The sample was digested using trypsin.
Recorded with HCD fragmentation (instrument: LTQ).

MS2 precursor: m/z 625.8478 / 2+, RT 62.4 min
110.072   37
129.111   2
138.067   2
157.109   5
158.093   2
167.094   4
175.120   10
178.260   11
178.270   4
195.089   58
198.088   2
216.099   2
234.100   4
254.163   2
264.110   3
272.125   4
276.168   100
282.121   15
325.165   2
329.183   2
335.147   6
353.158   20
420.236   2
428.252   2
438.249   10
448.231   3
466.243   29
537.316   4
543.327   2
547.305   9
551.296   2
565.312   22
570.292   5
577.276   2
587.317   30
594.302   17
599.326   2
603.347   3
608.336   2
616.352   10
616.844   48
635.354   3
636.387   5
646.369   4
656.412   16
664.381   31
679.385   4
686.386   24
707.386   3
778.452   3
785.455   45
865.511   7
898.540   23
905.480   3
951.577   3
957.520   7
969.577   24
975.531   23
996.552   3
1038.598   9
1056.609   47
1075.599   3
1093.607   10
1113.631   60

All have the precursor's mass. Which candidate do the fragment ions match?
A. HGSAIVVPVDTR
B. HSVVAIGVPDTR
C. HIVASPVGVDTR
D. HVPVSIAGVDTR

Answer: A (HGSAIVVPVDTR). b and y ions matched: 16 for A, 6 for B, 4 for C and 4 for D.

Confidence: 0.99
Annotated peaks:
- y2, 276.168
- y11, 1113.631
- b2, 195.089
- parent-H2O++, 616.844
- y10, 1056.609
- y7, 785.455
- immonium H, 110.072
- b7, 664.381
- y5, 587.317
- b5, 466.243
- y6, 686.386
- y9, 969.577
- b10, 975.531
- y8, 898.540
- b6, 565.312
- b4, 353.158
- b3, 282.121
- a5, 438.249
- y1, 175.120
- y10-H2O, 1038.598
- b6-H2O, 547.305
- b10-H2O, 957.520
- b4-H2O, 335.147
- a7, 636.387
- y1-H2O, 157.109
- y5-NH3, 570.292
- a6, 537.316
- b7-H2O, 646.369
- a2, 167.094
- b3-H2O, 264.110
- b5-H2O, 448.231
- a4, 325.165
- internal GSAI, 329.183
- internal GSA, 216.099
- internal GSA-H2O, 198.088
- y1-NH3, 158.093
Likely interfering peptide: RPPQDIPTIGR (2+, m/z 625.36): b2 254.163, y5 543.327, b5 594.302, y6 656.412, b6 707.386, y9 996.552, b10 1075.599, y10 1093.607